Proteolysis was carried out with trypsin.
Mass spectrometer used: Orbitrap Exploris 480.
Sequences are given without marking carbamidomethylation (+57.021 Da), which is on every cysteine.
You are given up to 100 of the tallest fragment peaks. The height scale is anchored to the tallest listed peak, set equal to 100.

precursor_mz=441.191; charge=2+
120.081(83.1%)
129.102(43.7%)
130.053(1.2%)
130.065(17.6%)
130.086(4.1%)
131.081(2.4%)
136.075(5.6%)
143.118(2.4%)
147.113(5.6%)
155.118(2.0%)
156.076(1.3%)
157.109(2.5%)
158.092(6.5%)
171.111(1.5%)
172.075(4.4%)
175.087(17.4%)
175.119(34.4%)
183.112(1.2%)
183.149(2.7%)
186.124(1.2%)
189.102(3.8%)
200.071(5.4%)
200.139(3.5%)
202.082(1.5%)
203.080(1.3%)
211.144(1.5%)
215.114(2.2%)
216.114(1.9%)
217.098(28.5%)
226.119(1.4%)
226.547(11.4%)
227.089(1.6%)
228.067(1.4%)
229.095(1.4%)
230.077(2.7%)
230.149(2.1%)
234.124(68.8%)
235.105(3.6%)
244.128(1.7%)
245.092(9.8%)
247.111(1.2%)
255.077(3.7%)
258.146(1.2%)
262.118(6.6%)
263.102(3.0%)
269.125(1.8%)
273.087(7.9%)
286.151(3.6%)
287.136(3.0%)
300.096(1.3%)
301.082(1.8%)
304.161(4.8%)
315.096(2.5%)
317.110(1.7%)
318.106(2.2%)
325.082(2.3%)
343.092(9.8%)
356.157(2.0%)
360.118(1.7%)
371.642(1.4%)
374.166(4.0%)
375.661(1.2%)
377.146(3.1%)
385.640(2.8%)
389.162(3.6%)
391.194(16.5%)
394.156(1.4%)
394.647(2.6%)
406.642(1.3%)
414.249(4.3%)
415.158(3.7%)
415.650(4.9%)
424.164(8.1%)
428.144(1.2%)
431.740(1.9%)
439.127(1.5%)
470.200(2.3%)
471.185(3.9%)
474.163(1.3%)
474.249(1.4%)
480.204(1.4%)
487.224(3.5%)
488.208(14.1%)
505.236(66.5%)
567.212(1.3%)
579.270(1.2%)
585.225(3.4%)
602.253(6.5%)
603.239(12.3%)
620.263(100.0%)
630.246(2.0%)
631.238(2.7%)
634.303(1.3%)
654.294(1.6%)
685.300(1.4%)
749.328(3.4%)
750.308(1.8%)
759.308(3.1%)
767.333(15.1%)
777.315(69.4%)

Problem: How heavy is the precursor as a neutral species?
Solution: 880.367 Da, which is the difference m/z − 1.00728 multiplied by 2.

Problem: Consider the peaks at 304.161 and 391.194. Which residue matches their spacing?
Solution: Measured gap 87.033 versus residue mass 87.032: a match to serine (S).

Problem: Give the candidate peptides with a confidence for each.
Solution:
1. NFDNSER [firm]

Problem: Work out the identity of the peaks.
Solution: y1 (175.119); y2 (304.161); y3 (391.194); y4 (505.236); y5 (620.263); y6 (767.333); b2 (262.118); b3 (377.146); y1-H2O (157.109); y1-NH3 (158.092); y2-H2O (286.151); y2-NH3 (287.136); y3-NH3 (374.166); y4-H2O (487.224); y4-NH3 (488.208); y5-H2O (602.253); y5-NH3 (603.239); y6-H2O (749.328); y6-NH3 (750.308); b2-NH3 (245.092); b3-NH3 (360.118); b4-NH3 (474.163); a2 (234.124); int NS (202.082); int DN (230.077); int FD-CO (235.105); int FD (263.102); int DNS (317.110); Imm-F (120.081)

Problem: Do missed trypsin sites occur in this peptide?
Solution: Count: 0.

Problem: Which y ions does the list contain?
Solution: y1, y2, y3, y4, y5 and y6.

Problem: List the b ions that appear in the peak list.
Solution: b2 and b3.

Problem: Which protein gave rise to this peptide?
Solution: PpiC domain-containing protein (Ferpe_1477, H9UDF3), residues 346 to 352.